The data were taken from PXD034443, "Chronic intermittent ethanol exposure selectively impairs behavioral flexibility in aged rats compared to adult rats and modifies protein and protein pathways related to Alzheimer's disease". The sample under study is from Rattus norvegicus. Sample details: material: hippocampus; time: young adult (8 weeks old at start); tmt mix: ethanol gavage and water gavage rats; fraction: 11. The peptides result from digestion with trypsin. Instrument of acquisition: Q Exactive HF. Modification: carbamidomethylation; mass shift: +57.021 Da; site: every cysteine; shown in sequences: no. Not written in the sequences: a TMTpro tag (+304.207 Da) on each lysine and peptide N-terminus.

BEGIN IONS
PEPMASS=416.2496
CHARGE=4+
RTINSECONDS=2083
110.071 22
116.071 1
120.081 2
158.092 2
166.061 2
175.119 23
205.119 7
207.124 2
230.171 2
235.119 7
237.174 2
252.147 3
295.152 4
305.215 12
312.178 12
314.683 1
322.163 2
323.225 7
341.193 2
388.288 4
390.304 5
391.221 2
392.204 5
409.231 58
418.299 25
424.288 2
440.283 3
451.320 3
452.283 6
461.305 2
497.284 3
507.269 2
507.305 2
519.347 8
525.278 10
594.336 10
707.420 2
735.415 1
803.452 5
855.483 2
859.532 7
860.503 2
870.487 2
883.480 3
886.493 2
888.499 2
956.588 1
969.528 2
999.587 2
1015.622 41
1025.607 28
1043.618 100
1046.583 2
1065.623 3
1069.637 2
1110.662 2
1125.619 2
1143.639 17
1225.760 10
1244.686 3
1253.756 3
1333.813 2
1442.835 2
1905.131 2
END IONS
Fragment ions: {"1043.618": "b(7)", "409.231": "y(3)", "1015.622": "a(7)", "1025.607": "b(7)-H2O", "418.299": "b(1)", "175.119": "y(1)", "110.071": "imm(H)", "1143.639": "y(10)", "312.178": "y(2)", "305.215": "intact tag", "525.278": "int PSRPS", "1225.760": "a(9)", "519.347": "b(2)", "859.532": "b(5)", "205.119": "y(3)(2+)", "235.119": "int PH", "803.452": "y(7)", "392.204": "y(3)-NH3", "390.304": "a(1)", "295.152": "y(2)-NH3", "1253.756": "b(9)", "1244.686": "y(11)", "158.092": "y(1)-NH3", "1046.583": "y(9)", "1125.619": "y(10)-H2O", "207.124": "int PH-CO", "391.221": "y(3)-H2O", "341.193": "int PSR", "956.588": "b(6)"}
Peptide candidates:
- LTPSRPSPLPHR | very high
Mods: only the fixed ones | Elemental formula: C68[13C]7H125N21[15N]2O19 | Monoisotopic mass: 1660.9698 Da | Share of listed intensity explained: 82% | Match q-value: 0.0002 | Protein match: KH domain-containing, RNA-binding, signal transduction-associated protein 1 (Khdrbs1, Q91V33) | Position in protein: 32-43 | Neutral mass: 1660.969 Da | Stretches of unproven order: S4-R5, P8-L9